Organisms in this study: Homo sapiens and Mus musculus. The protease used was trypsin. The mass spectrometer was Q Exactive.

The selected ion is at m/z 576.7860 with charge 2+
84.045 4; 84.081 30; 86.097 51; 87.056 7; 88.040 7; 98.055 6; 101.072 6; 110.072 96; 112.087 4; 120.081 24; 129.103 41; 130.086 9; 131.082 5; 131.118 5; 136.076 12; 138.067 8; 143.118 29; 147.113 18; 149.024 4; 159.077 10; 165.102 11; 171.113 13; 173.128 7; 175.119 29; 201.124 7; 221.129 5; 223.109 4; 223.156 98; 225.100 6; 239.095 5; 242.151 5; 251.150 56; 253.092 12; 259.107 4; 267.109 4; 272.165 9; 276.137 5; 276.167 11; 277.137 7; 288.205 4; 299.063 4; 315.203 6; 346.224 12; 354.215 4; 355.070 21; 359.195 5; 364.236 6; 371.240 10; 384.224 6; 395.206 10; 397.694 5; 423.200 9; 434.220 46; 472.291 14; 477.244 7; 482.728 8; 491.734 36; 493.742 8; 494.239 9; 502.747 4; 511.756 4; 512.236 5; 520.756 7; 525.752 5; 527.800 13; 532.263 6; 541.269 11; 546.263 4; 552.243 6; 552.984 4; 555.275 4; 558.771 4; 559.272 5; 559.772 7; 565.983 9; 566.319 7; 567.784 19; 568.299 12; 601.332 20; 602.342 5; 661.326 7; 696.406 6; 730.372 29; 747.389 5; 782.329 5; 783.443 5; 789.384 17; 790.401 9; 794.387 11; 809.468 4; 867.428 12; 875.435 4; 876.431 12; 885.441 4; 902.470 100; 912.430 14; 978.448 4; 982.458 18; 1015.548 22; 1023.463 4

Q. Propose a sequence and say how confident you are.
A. AVDHEETPVR
How sure: 99%
Close rivals: none in contention

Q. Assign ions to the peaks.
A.
- 110.07: imm. H
- 434.22: y7(2+)
- 491.73: y8(2+)
- 175.12: y1
- 730.37: y6
- 143.12: a2
- 601.33: y5
- 567.78: precursor-18(2+)
- 982.46: y8
- 472.29: y4
- 171.11: b2
- 867.43: y7
- 541.27: y9(2+)
- 371.24: y3
- 395.21: a4
- 423.20: b4
- 482.73: y8-18(2+)
- 88.04: imm. D
- 552.24: b5
- 532.26: y9-18(2+)
- 782.33: b7
- 354.22: y3-17
- 112.09: imm. R-17
- 84.05: imm. E-18
- 978.45: b9
Probably co-isolated: HILQQQETR, charge 2, m/z 576.81; its peaks: b2 251.15, y2 276.17, b3 364.24, y5 661.33, y6 789.38, y7 902.47, y8 1015.55